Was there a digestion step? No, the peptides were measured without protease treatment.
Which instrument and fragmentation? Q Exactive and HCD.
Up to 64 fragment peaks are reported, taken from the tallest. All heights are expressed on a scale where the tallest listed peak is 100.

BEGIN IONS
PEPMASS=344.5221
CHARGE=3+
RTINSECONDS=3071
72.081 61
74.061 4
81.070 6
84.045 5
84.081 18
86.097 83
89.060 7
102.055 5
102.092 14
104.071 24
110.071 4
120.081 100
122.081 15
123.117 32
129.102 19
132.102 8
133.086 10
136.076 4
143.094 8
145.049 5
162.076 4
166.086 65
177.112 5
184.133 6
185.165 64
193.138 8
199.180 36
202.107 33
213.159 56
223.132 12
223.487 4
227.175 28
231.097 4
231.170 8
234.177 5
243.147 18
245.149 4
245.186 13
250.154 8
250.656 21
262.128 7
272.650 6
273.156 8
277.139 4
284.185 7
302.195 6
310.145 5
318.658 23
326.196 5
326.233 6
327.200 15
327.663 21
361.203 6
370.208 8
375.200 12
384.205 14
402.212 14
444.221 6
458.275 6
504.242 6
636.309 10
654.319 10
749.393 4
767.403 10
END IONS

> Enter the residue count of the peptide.
9 residues.

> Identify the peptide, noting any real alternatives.
KESHATLVF
Est. probability: 99%
Competing matches: none

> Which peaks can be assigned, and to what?
166.086 y1
277.139 b5^2
654.319 b6
327.663 b6^2
767.403 b7
384.205 b7^2
636.309 b6-H2O
318.658 b6-H2O^2
749.393 b7-H2O
375.200 b7-H2O^2
185.165 internal LV-CO
213.159 internal LV
72.081 immonium V
74.061 immonium T
84.045 immonium E-H2O
84.081 immonium K-NH3
86.097 immonium L/I
102.055 immonium E
110.071 immonium H
120.081 immonium F

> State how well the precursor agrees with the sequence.
Against the calculated m/z of 344.5222, the error is -0.3 ppm.

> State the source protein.
Signal transducer and activator of transcription 3 (STAT3, P40763), residues 49 to 57.

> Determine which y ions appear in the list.
y1.